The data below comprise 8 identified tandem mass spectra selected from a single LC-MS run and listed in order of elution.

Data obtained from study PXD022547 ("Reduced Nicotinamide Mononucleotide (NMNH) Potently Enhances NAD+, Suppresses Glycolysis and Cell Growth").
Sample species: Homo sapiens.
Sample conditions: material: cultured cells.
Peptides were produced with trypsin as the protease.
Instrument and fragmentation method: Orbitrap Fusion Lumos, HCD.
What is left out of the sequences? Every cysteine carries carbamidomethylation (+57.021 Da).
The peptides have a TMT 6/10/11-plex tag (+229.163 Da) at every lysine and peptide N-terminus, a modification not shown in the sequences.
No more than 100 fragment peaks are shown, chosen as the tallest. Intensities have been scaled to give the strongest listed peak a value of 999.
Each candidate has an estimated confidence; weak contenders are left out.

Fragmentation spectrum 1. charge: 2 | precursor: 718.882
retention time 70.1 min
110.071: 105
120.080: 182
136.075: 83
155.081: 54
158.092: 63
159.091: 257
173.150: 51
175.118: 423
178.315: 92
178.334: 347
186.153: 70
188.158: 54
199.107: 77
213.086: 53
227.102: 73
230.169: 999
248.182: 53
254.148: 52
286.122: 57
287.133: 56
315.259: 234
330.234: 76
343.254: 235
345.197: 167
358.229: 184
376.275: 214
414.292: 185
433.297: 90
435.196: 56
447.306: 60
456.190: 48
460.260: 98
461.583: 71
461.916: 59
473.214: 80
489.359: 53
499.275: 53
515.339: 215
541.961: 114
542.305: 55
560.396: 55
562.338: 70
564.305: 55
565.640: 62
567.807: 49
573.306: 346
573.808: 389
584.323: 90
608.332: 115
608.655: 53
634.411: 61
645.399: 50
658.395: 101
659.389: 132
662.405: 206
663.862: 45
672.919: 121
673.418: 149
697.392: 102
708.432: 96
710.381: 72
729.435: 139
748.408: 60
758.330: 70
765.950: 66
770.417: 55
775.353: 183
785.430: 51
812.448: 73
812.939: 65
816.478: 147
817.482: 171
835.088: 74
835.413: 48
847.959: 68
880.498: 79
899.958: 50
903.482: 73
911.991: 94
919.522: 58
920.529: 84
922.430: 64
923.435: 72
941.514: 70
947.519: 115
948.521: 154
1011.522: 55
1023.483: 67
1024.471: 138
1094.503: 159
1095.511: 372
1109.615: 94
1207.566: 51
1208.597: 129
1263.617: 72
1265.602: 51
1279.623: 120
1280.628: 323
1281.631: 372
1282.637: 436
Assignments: 175.118 [y1 +R], 775.353 [y6], 922.430 [y7 +F], 1094.503 [y9 +AT], 343.254 [b1 +I], 414.292 [b2 +A], 515.339 [b3 +T], 662.405 [b4 +F], 816.478 [b6 +PG], 947.519 [b7 +M], 158.092 [y1-NH3], 287.133 [y2-NH3], 473.214 [y3-NH3], 758.330 [y6-NH3], 315.259 [a1], 634.411 [a4], 919.522 [a7], 286.122 [int(PGM)], 120.080 [imm. F], 159.091 [imm. W], 230.169 [cleaved tag], 923.435 [y7 isotope]
Best match: IATFPGMWER 99%
Backbone bonds with an ion: 7 of 9
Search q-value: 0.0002
Protein: Kynurenine--oxoglutarate transaminase 3 (KYAT3, Q6YP21)
Residues: 262-271
Order not shown by the fragments: P5-G6, W8-E9

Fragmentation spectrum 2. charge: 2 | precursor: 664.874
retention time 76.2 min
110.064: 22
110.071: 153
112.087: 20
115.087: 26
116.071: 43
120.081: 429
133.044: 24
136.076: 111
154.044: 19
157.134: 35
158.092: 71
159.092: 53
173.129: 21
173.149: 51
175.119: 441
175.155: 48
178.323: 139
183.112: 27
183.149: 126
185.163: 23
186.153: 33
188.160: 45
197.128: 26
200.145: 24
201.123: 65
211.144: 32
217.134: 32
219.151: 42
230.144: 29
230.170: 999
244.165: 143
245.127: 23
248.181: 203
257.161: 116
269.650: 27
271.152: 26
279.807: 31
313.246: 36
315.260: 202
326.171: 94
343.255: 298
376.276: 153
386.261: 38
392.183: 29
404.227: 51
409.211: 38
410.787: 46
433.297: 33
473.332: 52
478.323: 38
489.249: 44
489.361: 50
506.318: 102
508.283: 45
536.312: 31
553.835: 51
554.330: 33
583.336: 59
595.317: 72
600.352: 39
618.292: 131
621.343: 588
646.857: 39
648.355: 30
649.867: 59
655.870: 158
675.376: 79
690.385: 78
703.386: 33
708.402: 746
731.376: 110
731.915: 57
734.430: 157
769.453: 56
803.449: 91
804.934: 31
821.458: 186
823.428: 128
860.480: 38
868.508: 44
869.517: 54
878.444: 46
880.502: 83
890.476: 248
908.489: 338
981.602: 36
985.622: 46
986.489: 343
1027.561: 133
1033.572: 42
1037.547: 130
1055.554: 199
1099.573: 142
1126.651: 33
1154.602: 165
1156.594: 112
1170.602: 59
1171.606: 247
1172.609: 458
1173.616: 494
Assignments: 175.119 [y1 +R], 508.283 [y4 +SFV], 595.317 [y5 +S], 708.402 [y6 +L], 823.428 [y7 +D], 986.489 [y8 +Y], 343.255 [b1 +L], 506.318 [b2 +Y], 621.343 [b3 +D], 734.430 [b4 +L], 821.458 [b5 +S], 908.489 [b6 +S], 1055.554 [b7 +F], 158.092 [y1-NH3], 257.161 [y2-NH3], 404.227 [y3-NH3], 690.385 [y6-H2O], 803.449 [b5-H2O], 890.476 [b6-H2O], 1037.547 [b7-H2O], 315.260 [a1], 478.323 [a2], 1027.561 [a7], 655.870 [parent-H2O++], 173.129 [int(LS-CO)], 183.112 [int(LS-H2O)], 201.123 [int(LS)], 392.183 [int(YDL)], 112.087 [imm. R-NH3], 120.081 [imm. F], 136.076 [imm. Y], 230.170 [cleaved tag]
Best match: LYDLSSFVR 99%
Backbone bonds with an ion: 8 of 8
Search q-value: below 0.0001
Protein: Fatty acid 2-hydroxylase (FA2H, Q7L5A8)
Residues: 33-41
Order not shown by the fragments: none

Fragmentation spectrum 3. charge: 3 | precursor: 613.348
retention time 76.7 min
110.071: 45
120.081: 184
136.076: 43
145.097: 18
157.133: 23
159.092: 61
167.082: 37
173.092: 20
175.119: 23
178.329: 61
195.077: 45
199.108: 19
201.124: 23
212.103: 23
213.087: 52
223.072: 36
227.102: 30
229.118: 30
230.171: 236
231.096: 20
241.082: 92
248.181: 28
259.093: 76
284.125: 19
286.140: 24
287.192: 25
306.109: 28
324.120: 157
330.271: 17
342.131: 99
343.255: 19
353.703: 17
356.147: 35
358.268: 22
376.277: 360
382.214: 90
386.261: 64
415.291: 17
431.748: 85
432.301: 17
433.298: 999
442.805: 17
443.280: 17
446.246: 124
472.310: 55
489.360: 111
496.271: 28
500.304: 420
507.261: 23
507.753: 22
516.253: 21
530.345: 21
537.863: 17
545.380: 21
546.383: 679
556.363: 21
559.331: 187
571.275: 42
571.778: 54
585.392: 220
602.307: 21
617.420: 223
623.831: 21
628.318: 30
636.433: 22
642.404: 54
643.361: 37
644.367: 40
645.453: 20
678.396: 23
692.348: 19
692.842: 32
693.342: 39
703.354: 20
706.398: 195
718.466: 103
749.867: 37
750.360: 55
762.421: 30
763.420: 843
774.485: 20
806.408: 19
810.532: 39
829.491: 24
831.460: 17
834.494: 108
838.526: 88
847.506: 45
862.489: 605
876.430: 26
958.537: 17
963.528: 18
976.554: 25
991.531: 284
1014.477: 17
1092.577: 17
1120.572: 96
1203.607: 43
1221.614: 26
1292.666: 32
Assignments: 376.277 [y1 +K], 433.298 [y2 +G], 546.383 [y3 +I], 617.420 [y4 +A], 718.466 [y5 +T], 847.506 [y6 +E], 976.554 [y7 +E], 446.246 [b2 +TD], 559.331 [b3 +I], 706.398 [b4 +F], 763.420 [b5 +G], 862.489 [b6 +V], 991.531 [b7 +E], 1120.572 [b8 +E], 1221.614 [b9 +T], 1292.666 [b10 +A], 358.268 [y1-H2O], 415.291 [y2-H2O], 958.537 [y7-H2O], 1203.607 [b9-H2O], 834.494 [a6], 1092.577 [a8], 145.097 [int(TA-CO)], 173.092 [int(TA)], 201.124 [int(DI-CO)], 213.087 [int(ET-H2O)], 229.118 [int(DI)], 231.096 [int(ET)], 241.082 [int(EE-H2O)], 259.093 [int(EE)], 286.140 [int(GVE)], 120.081 [imm. F], 230.171 [cleaved tag]
Best match: TDIFGVEETAIGK 99%
Backbone bonds with an ion: 11 of 12
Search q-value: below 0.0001
Protein: Splicing factor 3A subunit 1 (SF3A1, Q15459)
Residues: 474-486
Order not shown by the fragments: T1-D2

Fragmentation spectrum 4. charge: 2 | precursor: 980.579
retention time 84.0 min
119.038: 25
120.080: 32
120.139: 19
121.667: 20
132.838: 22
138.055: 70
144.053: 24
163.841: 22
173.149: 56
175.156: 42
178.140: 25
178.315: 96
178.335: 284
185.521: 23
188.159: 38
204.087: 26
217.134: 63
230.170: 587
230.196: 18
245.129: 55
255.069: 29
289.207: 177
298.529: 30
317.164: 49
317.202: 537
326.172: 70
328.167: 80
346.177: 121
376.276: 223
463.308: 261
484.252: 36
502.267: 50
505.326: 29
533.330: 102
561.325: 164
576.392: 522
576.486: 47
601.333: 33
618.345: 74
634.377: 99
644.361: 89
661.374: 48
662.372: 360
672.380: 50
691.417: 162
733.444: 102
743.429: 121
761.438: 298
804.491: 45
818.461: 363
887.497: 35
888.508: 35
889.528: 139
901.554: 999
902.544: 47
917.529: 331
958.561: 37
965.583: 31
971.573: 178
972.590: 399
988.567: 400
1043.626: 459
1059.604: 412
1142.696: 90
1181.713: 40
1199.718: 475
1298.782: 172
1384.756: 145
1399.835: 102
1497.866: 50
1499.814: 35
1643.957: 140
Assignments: 376.276 [y1 +K], 463.308 [y2 +S], 576.392 [y3 +L], 691.417 [y4 +D], 901.554 [y6 +PL], 972.590 [y7 +A], 1043.626 [y8 +A], 1142.696 [y9 +V], 1199.718 [y10 +G], 1298.782 [y11 +V], 1399.835 [y12 +T], 1643.957 [y14 +PF], 317.202 [b1 +S], 561.325 [b3 +PF], 662.372 [b4 +T], 761.438 [b5 +V], 818.461 [b6 +G], 917.529 [b7 +V], 988.567 [b8 +A], 1059.604 [b9 +A], 1384.756 [b12 +PLD], 1181.713 [y10-H2O], 644.361 [b4-H2O], 743.429 [b5-H2O], 289.207 [a1], 533.330 [a3], 634.377 [a4], 733.444 [a5], 889.528 [a7], 971.573 [parent-H2O++], 217.134 [int(PF-CO)], 245.129 [int(PF)], 326.172 [int(PLD)], 328.167 [int(PFT-H2O)], 346.177 [int(PFT)], 502.267 [int(PFTVG)], 601.333 [int(PFTVGV)], 120.080 [imm. F], 230.170 [cleaved tag]
Best match: SPFTVGVAAPLDLSK 99%
Backbone bonds with an ion: 12 of 14
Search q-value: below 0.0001
Protein: Filamin-B (FLNB, O75369)
Residues: 932-946
Order not shown by the fragments: P2-F3, P10-L11

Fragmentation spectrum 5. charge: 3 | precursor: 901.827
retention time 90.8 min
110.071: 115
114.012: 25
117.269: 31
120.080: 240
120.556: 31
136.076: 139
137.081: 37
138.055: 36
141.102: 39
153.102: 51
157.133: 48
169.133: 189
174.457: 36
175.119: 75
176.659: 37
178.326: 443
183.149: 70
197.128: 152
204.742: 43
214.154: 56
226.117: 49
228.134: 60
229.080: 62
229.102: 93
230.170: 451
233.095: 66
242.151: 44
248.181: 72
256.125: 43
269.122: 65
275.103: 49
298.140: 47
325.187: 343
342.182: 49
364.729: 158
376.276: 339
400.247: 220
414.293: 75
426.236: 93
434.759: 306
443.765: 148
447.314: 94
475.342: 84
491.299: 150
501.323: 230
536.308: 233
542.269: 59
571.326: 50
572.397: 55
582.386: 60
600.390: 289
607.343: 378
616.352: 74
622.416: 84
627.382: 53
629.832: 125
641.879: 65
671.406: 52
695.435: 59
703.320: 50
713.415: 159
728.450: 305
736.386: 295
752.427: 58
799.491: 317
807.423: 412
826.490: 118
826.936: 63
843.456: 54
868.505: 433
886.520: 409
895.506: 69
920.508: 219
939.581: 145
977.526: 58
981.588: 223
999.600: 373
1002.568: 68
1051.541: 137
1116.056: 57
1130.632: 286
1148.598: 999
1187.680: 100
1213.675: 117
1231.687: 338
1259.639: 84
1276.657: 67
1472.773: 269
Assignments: 376.276 [y1 +K], 536.308 [y2 +C], 607.343 [y3 +A], 736.386 [y4 +E], 807.423 [y5 +A], 920.508 [y6 +L], 1051.541 [y7 +M], 1148.598 [y8 +P], 1276.657 [y9 +Q], 1472.773 [y11 +PV], 414.293 [b2 +AL], 501.323 [b3 +S], 600.390 [b4 +V], 728.450 [b5 +Q], 799.491 [b6 +A], 886.520 [b7 +S], 999.600 [b8 +L], 1130.632 [b9 +M], 1231.687 [b10 +T], 1259.639 [y9-NH3], 629.832 [y9-H2O++], 582.386 [b4-H2O], 868.505 [b7-H2O], 981.588 [b8-H2O], 1213.675 [b10-H2O], 572.397 [a4], 169.133 [int(PV-CO)], 197.128 [int(PV)], 226.117 [int(QP)], 228.134 [int(VQ)], 229.102 [int(PM)], 233.095 [int(MT)], 325.187 [int(PVQ)], 342.182 [int(PML)], 426.236 [int(TPVQ)], 230.170 [cleaved tag]
Best match: ALSVQASLMTPVQPMLAEACK 99%
Backbone bonds with an ion: 18 of 20
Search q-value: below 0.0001
Protein: DNA ligase 3 (LIG3, P49916)
Residues: 470-490
Order not shown by the fragments: A1-L2, P11-V12

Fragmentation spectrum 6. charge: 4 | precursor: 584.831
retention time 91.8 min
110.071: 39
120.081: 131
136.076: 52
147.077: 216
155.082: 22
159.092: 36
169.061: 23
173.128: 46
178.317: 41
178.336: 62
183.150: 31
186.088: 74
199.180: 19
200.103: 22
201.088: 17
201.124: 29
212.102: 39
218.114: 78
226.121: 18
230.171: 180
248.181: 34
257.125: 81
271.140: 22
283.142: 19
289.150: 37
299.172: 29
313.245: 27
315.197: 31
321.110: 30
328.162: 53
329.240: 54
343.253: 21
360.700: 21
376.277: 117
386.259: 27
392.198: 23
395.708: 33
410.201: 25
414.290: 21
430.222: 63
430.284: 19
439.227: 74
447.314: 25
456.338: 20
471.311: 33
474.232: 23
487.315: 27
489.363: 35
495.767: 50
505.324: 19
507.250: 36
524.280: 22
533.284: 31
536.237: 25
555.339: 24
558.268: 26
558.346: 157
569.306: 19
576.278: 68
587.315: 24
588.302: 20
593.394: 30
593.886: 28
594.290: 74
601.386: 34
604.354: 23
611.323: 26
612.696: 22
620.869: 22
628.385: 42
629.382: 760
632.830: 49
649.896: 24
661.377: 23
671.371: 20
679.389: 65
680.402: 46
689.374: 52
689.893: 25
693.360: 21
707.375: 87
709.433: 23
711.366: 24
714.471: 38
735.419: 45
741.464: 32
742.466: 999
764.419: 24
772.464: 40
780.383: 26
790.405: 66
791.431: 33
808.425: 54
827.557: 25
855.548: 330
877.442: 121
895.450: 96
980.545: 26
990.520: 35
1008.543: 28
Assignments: 147.077 [y1 +Q], 218.114 [y2 +A], 289.150 [y3 +A], 474.232 [y5 +GQ], 587.315 [y6 +L], 329.240 [b1 +V], 430.284 [b2 +T], 487.315 [b3 +G], 558.346 [b4 +A], 629.382 [b5 +A], 742.466 [b6 +L], 855.548 [b7 +I], 200.103 [y2-H2O], 201.088 [y2-NH3], 271.140 [y3-H2O], 601.386 [a5], 714.471 [a6], 827.557 [a7], 155.082 [int(PG)], 173.128 [int(SL-CO)], 186.088 [int(GQ)], 201.124 [int(SL)], 212.102 [int(PGG)], 257.125 [int(GQA)], 299.172 [int(LGQ)], 328.162 [int(GQAA)], 410.201 [int(PPGGT)], 230.171 [cleaved tag]
Best match: VTGAALIPPPGGTSLTSLGQAAQ 99%
Backbone bonds with an ion: 12 of 22
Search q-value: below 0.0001
Protein: NADH dehydrogenase [ubiquinone] 1 alpha subcomplex assembly factor 3 (NDUFAF3, Q9BU61)
Residues: 162-184
Order not shown by the fragments: P8-S17, G19-Q20

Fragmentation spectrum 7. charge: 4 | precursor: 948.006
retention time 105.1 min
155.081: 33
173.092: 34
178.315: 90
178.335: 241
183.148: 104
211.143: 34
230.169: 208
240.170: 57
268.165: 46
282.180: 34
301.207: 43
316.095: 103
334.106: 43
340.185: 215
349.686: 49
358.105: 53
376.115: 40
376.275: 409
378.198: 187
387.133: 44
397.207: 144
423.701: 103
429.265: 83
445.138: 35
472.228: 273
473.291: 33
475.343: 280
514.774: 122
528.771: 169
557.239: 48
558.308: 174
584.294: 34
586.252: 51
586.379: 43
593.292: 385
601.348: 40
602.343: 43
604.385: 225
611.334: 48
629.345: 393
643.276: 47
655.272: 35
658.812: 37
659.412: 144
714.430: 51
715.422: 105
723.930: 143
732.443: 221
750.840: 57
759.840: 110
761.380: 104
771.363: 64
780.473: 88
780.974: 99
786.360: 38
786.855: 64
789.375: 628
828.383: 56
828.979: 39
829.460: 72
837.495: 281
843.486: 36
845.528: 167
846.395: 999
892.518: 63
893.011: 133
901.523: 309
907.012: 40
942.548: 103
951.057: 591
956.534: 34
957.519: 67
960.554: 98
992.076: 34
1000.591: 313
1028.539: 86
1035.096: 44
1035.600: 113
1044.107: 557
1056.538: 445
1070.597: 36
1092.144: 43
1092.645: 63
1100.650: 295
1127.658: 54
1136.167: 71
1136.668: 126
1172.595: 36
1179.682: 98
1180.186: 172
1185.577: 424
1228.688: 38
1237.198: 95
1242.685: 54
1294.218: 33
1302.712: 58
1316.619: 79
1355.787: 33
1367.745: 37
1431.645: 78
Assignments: 376.275 [y1 +K], 475.343 [y2 +V], 604.385 [y3 +E], 732.443 [y4 +Q], 845.528 [y5 +L], 960.554 [y6 +D], 659.412 [y7++ +K], 723.930 [y8++ +E], 780.473 [y9++ +L], 837.495 [y10++ +N], 901.523 [y11++ +Q], 601.348 [y11+++], 951.057 [y12++ +V], 1000.591 [y13++ +V], 1044.107 [y14++ +S], 1100.650 [y15++ +L], 1136.167 [y16++ +A], 1179.682 [y17++ +S], 1237.198 [y18++ +D], 1302.712 [y19++ +M], 301.207 [b1 +A], 429.265 [b2 +Q], 558.308 [b3 +E], 629.345 [b4 +A], 789.375 [b5 +C], 846.395 [b6 +G], 1056.538 [b8 +PL], 1185.577 [b9 +E], 1316.619 [b10 +M], 1431.645 [b11 +D], 586.379 [y3-H2O], 714.430 [y4-H2O], 715.422 [y4-NH3], 942.548 [y6-H2O], 828.979 [y10-NH3++], 892.518 [y11-H2O++], 893.011 [y11-NH3++], 992.076 [y13-NH3++], 1035.096 [y14-H2O++], 1035.600 [y14-NH3++], 1092.144 [y15-NH3++], 1127.658 [y16-NH3++], 1228.688 [y18-NH3++], 611.334 [b4-H2O], 771.363 [b5-H2O], 828.383 [b6-H2O], 761.380 [a5], 1028.539 [a8], 155.081 [int(GP)], 183.148 [int(PL-CO)], 211.143 [int(PL)], 268.165 [int(GPL)], 316.095 [int(MDS-H2O)], 334.106 [int(MDS)], 340.185 [int(PLE)], 358.105 [int(EMD-H2O)], 376.115 [int(EMD)], 397.207 [int(GPLE)], 473.291 [int(KD)], 586.252 [int(PLEMD)], 230.169 [cleaved tag], 780.974 [y9++ isotope], 1092.645 [y15-NH3++ isotope], 1136.668 [y16++ isotope], 1180.186 [y17++ isotope]
Best match: AQEACGPLEMDSALSVVQNLEKDLQEVK 99%
Backbone bonds with an ion: 26 of 27
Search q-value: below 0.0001
Protein: Talin-1 (TLN1, Q9Y490)
Residues: 1041-1068
Order not shown by the fragments: P7-L8

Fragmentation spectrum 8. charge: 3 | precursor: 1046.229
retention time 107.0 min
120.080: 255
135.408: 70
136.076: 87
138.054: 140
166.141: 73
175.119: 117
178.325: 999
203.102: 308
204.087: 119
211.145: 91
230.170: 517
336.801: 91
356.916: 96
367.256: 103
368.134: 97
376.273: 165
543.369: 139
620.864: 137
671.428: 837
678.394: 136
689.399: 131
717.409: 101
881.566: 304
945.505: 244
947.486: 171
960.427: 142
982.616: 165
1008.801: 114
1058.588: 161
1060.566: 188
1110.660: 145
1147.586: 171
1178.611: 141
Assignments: 203.102 [y2 +PS], 689.399 [y4 +KE], 947.486 [y6 +EE], 1060.566 [y7 +L], 1147.586 [y8 +S], 543.369 [b3 +LSI], 671.428 [b4 +Q], 881.566 [b6 +PL], 982.616 [b7 +T], 1110.660 [b8 +Q], 211.145 [int(PL)], 120.080 [imm. F], 230.170 [cleaved tag]
Best match: LSIQPLTQEEFDFVLSLEEKEPS 90%
Backbone bonds with an ion: 10 of 22
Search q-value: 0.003
Protein: Thymocyte nuclear protein 1 (THYN1, Q9P016)
Residues: 203-225
Order not shown by the fragments: L1-I3, P5-L6, E9-L15, K20-E21, P22-S23